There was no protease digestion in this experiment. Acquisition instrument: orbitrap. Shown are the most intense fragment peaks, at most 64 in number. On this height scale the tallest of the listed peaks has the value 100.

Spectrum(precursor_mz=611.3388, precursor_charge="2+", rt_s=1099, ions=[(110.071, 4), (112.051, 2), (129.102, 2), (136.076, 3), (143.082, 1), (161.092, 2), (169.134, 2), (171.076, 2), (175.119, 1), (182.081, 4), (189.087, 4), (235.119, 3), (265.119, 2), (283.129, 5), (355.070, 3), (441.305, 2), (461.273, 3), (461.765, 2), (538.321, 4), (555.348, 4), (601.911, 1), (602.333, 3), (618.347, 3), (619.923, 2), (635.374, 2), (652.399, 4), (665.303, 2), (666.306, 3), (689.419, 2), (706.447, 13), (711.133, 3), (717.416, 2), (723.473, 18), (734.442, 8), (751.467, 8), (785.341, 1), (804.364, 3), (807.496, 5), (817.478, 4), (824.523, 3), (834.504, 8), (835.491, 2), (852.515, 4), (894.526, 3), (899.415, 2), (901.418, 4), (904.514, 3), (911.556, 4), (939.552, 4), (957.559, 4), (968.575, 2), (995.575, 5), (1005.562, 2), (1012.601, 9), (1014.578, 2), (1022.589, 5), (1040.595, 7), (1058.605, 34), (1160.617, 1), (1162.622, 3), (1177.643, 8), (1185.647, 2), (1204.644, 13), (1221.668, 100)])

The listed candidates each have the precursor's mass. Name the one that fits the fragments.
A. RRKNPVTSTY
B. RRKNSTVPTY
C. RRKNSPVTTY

RRKNPVTSTY (A).

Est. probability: 0.99
Identified fragments:
182.081	y1
283.129	y2
441.305	b3
555.348	b4
652.399	b5
751.467	b6
852.515	b7
939.552	b8
1040.595	b9
265.119	y2-H2O
538.321	b4-NH3
635.374	b5-NH3
734.442	b6-NH3
834.504	b7-H2O
835.491	b7-NH3
461.273	b8-H2O++
461.765	b8-NH3++
1022.589	b9-H2O
723.473	a6
824.523	a7
911.556	a8
1012.601	a9
602.333	precursor-H2O++
1221.668	precursor
136.076	imm(Y)